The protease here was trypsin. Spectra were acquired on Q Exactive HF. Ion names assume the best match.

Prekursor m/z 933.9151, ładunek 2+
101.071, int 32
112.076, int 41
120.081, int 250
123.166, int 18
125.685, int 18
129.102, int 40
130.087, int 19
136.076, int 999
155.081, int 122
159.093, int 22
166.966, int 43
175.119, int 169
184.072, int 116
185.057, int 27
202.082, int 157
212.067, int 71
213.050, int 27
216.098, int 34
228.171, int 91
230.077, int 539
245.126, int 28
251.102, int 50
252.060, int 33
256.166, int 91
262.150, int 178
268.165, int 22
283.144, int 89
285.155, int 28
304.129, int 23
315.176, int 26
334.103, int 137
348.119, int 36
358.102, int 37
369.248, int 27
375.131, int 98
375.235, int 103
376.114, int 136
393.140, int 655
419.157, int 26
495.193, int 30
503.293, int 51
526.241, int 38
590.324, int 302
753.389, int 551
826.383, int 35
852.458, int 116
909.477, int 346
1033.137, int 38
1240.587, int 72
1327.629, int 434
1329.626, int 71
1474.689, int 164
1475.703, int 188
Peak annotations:
175.119 → y1
262.150 → y2
375.235 → y3
503.293 → y4
590.324 → y5
753.389 → y6
852.458 → y7
909.477 → y8
1240.587 → y11
1327.629 → y12
1474.689 → y13
230.077 → b2
393.140 → b3
245.126 → y2-NH3
212.067 → b2-H2O
213.050 → b2-NH3
375.131 → b3-H2O
376.114 → b3-NH3
202.082 → a2
185.057 → internal SD(-18.01)
216.098 → internal SQ
251.102 → internal YS
419.157 → internal SD(-18.01)FS
101.071 → Imm-Q
120.081 → Imm-F
136.076 → Imm-Y
1475.703 → y13+i
Top hit: NDYFSD(-18.01)FSGVYSQISR (70%) / NDYFSDFS(-18.01)GVYSQISR (20%)